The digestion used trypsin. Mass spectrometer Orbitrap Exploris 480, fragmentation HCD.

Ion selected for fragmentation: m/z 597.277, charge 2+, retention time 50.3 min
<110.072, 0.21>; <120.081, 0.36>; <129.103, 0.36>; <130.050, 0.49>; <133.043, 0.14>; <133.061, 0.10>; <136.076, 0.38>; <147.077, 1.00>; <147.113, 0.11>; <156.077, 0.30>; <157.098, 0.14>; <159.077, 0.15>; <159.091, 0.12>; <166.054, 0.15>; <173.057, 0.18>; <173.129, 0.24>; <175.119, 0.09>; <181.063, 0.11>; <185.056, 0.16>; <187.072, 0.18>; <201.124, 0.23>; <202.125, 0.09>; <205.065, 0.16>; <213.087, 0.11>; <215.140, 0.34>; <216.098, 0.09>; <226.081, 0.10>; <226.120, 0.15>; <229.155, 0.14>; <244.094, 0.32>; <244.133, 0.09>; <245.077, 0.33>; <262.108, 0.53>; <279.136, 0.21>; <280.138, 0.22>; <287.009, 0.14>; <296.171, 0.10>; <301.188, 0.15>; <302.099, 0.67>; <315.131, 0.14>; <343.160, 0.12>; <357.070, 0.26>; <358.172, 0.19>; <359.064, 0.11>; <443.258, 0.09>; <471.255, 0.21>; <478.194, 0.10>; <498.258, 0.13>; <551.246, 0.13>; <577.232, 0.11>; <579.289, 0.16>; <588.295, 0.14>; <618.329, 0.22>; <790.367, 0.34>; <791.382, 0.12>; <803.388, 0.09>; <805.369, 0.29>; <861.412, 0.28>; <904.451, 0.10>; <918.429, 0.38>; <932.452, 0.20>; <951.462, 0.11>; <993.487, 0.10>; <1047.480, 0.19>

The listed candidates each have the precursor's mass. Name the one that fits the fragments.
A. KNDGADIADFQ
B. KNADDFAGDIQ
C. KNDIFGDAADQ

Which one? C, KNDIFGDAADQ. Series b and y, matched ions: 3 for A, 2 for B and 9 for C.

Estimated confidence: 99%
Assignments:
147.077,y1
262.108,y2
358.172,b3
471.255,b4
618.329,b5
790.367,b7
861.412,b8
932.452,b9
1047.480,b10
130.050,y1-NH3
244.094,y2-H2O
245.077,y2-NH3
315.131,y3-H2O
226.120,b2-NH3
904.451,a9
343.160,internal-NDI
120.081,immonium F